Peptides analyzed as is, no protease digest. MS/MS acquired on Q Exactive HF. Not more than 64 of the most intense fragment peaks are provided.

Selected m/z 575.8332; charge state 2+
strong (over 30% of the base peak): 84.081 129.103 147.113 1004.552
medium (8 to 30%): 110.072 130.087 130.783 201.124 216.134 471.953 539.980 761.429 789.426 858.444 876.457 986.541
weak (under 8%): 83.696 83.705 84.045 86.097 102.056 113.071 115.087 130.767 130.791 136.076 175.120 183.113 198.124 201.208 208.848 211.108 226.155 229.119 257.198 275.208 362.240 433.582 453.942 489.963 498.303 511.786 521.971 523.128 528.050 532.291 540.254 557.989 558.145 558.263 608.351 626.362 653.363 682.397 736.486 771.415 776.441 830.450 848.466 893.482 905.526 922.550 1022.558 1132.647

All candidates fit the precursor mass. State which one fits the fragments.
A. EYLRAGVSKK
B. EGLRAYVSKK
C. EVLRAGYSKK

C
b and y ions that find a matching peak: 6 for A, 6 for B and 11 for C.

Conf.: very strong
Matched peaks:
* 84.045 = immonium E-H2O
* 84.081 = immonium K-NH3
* 86.097 = immonium L/I
* 102.056 = a1
* 129.103 = y1-H2O
* 130.087 = y1-NH3
* 136.076 = immonium Y
* 147.113 = y1
* 201.124 = a2
* 211.108 = b2-H2O
* 229.119 = b2
* 257.198 = y2-H2O
* 275.208 = y2
* 362.240 = y3
* 498.303 = b4
* 608.351 = b6-H2O
* 626.362 = b6
* 653.363 = y6
* 761.429 = a7
* 771.415 = b7-H2O
* 789.426 = b7
* 848.466 = a8
* 858.444 = b8-H2O
* 876.457 = b8
* 905.526 = y8-NH3
* 922.550 = y8
* 986.541 = b9-H2O
* 1004.552 = b9